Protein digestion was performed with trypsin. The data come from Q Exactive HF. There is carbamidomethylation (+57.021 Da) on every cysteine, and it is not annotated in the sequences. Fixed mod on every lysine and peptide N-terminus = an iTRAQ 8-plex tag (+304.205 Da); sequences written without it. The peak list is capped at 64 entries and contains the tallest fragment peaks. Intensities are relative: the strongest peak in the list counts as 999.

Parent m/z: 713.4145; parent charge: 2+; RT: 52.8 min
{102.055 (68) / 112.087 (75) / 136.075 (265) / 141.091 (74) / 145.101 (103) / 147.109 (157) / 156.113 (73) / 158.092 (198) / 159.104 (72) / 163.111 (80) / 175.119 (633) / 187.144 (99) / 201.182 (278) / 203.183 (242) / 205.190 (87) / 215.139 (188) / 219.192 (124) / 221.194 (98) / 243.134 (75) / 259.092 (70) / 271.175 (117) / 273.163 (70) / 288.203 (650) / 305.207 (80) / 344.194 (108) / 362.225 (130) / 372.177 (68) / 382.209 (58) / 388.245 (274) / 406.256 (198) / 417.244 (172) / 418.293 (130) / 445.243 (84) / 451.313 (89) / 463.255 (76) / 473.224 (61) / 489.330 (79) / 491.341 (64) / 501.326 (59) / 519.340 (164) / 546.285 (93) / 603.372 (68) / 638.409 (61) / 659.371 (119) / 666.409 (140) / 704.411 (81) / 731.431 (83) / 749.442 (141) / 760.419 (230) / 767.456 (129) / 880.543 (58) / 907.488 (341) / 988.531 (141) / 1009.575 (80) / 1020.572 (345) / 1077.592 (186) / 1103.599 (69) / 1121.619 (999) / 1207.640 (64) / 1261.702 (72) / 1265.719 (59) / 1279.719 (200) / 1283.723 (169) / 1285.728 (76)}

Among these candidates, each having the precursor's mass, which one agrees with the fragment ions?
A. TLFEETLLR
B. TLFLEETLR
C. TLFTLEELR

Select C (TLFTLEELR).

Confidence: 0.99
Ion assignments: 102.055 (Imm-E) | 112.087 (Imm-R-NH3) | 158.092 (y1-NH3) | 175.119 (y1) | 187.144 (internal TL-CO) | 215.139 (internal TL) | 243.134 (internal LE) | 259.092 (internal EE) | 271.175 (y2-NH3) | 288.203 (y2) | 372.177 (internal LEE) | 406.256 (b1) | 417.244 (y3) | 445.243 (y7-H2O(2+)) | 473.224 (internal TLEE) | 491.341 (a2) | 501.326 (b2-H2O) | 519.340 (b2) | 546.285 (y4) | 638.409 (a3) | 659.371 (y5) | 666.409 (b3) | 704.411 (precursor-H2O(2+)) | 749.442 (b4-H2O) | 760.419 (y6) | 767.456 (b4) | 880.543 (b5) | 907.488 (y7) | 1009.575 (b6) | 1020.572 (y8)